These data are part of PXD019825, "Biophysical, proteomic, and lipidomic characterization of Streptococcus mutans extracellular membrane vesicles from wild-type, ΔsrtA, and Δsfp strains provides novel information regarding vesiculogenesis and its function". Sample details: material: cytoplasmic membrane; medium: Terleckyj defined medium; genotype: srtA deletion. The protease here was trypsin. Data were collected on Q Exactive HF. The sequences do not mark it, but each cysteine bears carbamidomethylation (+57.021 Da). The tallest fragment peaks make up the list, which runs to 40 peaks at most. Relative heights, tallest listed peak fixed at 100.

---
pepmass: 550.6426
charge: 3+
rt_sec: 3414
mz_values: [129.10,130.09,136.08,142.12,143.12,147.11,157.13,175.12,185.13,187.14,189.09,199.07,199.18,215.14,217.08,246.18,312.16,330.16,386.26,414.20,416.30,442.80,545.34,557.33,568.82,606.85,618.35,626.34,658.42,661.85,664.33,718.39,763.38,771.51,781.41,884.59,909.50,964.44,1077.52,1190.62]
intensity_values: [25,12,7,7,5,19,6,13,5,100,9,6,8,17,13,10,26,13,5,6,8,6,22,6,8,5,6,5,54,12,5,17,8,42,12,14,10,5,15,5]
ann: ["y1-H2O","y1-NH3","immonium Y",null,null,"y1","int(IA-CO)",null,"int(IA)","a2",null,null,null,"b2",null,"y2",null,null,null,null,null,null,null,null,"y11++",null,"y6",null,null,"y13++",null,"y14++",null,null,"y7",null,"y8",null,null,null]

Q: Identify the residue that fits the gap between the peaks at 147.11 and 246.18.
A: The difference is 99.07, which corresponds to valine (V), residue mass 99.07.

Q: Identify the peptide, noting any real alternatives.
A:
#1 TIIADGGIKYSGDIVK - 99%